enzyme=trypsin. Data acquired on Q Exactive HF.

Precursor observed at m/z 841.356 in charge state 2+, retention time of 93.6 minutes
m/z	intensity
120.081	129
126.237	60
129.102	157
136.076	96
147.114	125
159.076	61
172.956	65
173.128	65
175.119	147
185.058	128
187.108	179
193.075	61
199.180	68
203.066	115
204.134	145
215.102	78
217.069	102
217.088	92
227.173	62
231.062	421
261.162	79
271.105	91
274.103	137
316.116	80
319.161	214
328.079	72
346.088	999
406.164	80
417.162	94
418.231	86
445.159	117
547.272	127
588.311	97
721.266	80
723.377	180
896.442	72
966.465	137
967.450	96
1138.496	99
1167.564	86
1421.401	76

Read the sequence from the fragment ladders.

Precursor (2+) at m/z 841.356: neutral mass 1680.697 Da.

y series, C-terminal residue first, counted from water plus a proton (19.018):
y1 147.114: +128.096 = K
y2 204.134: +57.020 = G
y3 319.161: +115.027 = D
y4 418.231: +99.070 = V
y5 547.272: +129.041 = E
y? 1138.496: +591.224 = a gap of unknown composition
Between the last y ion and the whole peptide (MH+): 543.21 = a gap of unknown composition

b series read N-terminus first; origin at a proton (1.007):
b2 231.062: +230.055 = a mass that would fit D + D
b3 346.088: +115.026 = D
b4 445.159: +99.071 = V

b 445.159 plus y 1138.496 differs from the neutral mass plus two protons by 99.06 = V

Sequence with mass gaps: [230.055]DVV[591.224]EVDGK.

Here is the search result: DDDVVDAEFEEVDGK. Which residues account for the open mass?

230.055: DD, 230.054 by calculation
591.224: DAEFE, 591.218 by calculation
Whole peptide: calculated 1680.700 Da, measured 1680.697.

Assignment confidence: 99%
Labelled peaks: 120.081 Imm-F, 129.102 y1-H2O, 147.114 y1, 187.108 y2-NH3, 203.066 a2, 204.134 y2, 215.102 int DV, 231.062 b2, 316.116 int DAE, 319.161 y3, 328.079 b3-H2O, 346.088 b3, 406.164 int EFE, 417.162 a4, 418.231 y4, 445.159 b4, 547.272 y5, 1138.496 y10